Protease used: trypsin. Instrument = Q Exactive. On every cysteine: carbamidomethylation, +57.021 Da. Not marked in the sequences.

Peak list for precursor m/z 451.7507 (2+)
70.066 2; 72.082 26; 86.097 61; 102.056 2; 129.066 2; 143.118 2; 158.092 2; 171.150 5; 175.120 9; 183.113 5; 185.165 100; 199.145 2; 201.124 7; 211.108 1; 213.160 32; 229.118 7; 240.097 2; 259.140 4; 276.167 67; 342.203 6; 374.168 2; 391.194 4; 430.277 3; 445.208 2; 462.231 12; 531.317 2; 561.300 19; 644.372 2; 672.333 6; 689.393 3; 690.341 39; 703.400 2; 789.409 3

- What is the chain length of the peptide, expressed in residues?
  It contains 8 residues.

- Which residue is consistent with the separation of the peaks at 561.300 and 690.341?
  The gap amounts to 129.041; the matching residue is glutamate (E) at residue mass 129.043.

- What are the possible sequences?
  LVEVADTR
Assignment confidence: near certain

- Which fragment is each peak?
  175.120	y1
276.167	y2
391.194	y3
462.231	y4
561.300	y5
690.341	y6
789.409	y7
213.160	b2
342.203	b3
158.092	y1-NH3
259.140	y2-NH3
374.168	y3-NH3
445.208	y4-NH3
672.333	y6-H2O
185.165	a2
201.124	internal-VE-CO
211.108	internal-VE-H2O
229.118	internal-VE
72.082	immonium V
86.097	immonium L/I
102.056	immonium E

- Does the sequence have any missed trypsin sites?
  No missed cleavages.

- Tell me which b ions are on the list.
  b2 and b3.